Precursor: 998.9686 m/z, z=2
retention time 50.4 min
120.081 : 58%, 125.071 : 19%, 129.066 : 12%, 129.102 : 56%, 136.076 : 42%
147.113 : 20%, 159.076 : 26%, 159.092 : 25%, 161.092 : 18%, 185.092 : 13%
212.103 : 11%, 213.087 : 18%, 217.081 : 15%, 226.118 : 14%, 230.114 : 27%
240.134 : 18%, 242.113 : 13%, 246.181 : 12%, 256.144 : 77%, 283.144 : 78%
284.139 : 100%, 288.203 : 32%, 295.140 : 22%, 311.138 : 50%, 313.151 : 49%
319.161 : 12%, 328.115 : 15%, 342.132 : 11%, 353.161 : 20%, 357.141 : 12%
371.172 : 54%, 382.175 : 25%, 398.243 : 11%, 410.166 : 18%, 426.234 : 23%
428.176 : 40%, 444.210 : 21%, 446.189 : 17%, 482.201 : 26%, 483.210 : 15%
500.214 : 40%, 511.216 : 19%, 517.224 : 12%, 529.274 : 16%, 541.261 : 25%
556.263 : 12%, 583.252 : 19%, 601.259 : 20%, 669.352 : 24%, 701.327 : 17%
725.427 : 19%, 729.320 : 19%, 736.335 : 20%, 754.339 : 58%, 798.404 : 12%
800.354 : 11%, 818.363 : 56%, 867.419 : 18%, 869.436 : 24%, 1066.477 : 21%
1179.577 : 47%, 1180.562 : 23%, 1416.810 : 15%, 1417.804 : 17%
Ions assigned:
y(2)+ +AA: 161.092
y(4)+ +TG: 319.161
y(8)+: 818.363
b(2)+ +FY: 311.138
b(3)+ +A: 382.175
b(4)+ +E: 511.216
b(6)+ +KD: 754.339
b(9)+ +PSQ: 1066.477
b(10)+ +I: 1179.577
y(6)-H2O+: 517.224
y(8)-H2O+: 800.354
b(6)-H2O+: 736.335
a(2)+: 283.144
internal TGA-H2O: 212.103
internal TGA: 230.114
internal PSQ-H2O: 295.140
internal PSQ: 313.151
internal PWS-H2O: 353.161
internal PWS: 371.172
internal PSQI: 426.234
internal DPSQ: 428.176
internal AEKD: 444.210
internal PWSE: 500.214
internal PWSET: 601.259
imm F: 120.081
imm Y: 136.076
imm W: 159.092
What it could be:
1. FYAEKDPSQIPWSETGAA	90%
Elemental formula: C91H129N21O30; Share of listed intensity explained: 52%; Bonds covered: 8 of 17; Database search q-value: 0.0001; Neutral mass: 1995.923 Da; Order taken from the database: F1-Y2, K5-D6, P7-Q9, P11-E14, T15-G16

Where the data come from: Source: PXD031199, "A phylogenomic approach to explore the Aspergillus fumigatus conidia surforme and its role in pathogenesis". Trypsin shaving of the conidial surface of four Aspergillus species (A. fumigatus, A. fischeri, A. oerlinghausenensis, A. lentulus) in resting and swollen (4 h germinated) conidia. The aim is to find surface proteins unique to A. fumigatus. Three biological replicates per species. Sample details: material: conidial surface peptides (trypsin shaving); medium: potato dextrose agar. The digesting enzyme was trypsin. Note that the instrument was Q Exactive HF.